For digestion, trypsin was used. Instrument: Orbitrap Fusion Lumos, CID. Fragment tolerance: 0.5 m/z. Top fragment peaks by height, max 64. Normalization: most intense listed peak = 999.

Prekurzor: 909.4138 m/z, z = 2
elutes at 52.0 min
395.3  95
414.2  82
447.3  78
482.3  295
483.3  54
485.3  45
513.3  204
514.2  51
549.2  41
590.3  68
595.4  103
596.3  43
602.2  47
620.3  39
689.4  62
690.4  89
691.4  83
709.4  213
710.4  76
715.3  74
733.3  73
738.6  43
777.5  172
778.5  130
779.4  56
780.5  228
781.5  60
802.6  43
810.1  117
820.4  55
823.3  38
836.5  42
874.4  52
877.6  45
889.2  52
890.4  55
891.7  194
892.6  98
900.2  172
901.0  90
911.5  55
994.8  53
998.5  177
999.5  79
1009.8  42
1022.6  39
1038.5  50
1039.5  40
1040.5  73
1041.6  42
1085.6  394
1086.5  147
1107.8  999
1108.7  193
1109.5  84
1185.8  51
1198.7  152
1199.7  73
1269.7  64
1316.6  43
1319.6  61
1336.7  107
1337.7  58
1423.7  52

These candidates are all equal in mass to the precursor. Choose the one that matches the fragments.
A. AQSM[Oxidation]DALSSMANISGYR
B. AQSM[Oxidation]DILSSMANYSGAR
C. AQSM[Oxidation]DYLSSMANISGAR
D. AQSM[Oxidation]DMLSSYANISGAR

AQSM[Oxidation]DALSSMANISGYR (A).

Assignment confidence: confident, 99%
Fragment annotation: 395.3 -> y3, 482.3 -> y4, 595.4 -> y5, 709.4 -> y6, 780.5 -> y7, 911.5 -> y8, 998.5 -> y9, 1085.6 -> y10, 1198.7 -> y11, 1269.7 -> y12, 810.1 -> y15++, 549.2 -> b5, 620.3 -> b6, 733.3 -> b7, 820.4 -> b8, 1038.5 -> b10, 1109.5 -> b11, 1336.7 -> b13, 1423.7 -> b14, 602.2 -> b6-H2O, 715.3 -> b7-H2O, 890.4 -> b9-NH3, 1319.6 -> b13-NH3, 483.3 -> y4 iso1, 596.3 -> y5 iso1, 710.4 -> y6 iso1, 781.5 -> y7 iso1, 999.5 -> y9 iso1, 1039.5 -> b10 iso1, 1086.5 -> y10 iso1, 1199.7 -> y11 iso1, 1337.7 -> b13 iso1